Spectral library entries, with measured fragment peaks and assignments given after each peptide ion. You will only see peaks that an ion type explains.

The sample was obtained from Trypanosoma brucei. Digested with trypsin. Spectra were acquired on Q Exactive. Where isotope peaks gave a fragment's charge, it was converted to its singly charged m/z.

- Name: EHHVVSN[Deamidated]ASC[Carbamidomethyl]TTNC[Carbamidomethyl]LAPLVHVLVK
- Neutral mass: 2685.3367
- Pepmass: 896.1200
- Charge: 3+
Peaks
102.056 ... 0.03 a1
110.072 ... 0.23 H immonium
129.103 ... 0.18 y1-18
130.087 ... 0.07 y1-17
133.043 ... 0.08 C(cam) immonium
147.113 ... 0.16 y1
169.098 ... 0.04 internal-AP
183.150 ... 0.04 internal-PL-28
185.165 ... 0.03 internal-LV-28
209.140 ... 0.04 internal-HV-28
211.144 ... 0.05 internal-PL
213.160 ... 0.04 internal-LV
216.099 ... 0.21 internal-TN
237.135 ... 0.09 internal-HV
246.182 ... 0.06 y2
249.099 ... 0.03 b2-18
267.109 ... 0.11 b2
336.203 ... 0.03 internal-HVV
345.160 ... 0.03 internal-C[Carbamidomethyl]LA
359.268 ... 0.04 y3
386.160 ... 0.11 b3-18
404.169 ... 0.14 b3
447.271 ... 0.05 internal-PLVH
485.225 ... 0.06 b4-18
503.238 ... 0.13 b4
546.341 ... 0.11 internal-PLVHV
584.295 ... 0.04 b5-18
595.392 ... 0.17 y5
602.308 ... 0.09 b5
659.427 ... 0.12 internal-PLVHVL
694.463 ... 0.07 y6
719.813 ... 0.07 b13(2+)
790.813 ... 0.05 b14-18(2+)
799.824 ... 0.09 b14(2+)
857.381 ... 0.08 b8-18
875.402 ... 0.06 b8
883.380 ... 0.04 b16-17(2+)
904.600 ... 1.00 y8
944.418 ... 0.05 b9-18
962.431 ... 0.05 b9
975.640 ... 0.41 y9
1088.732 ... 0.13 y10
1306.550 ... 0.08 b12-18
1782.778 ... 0.06 b16
Reliability: 0.95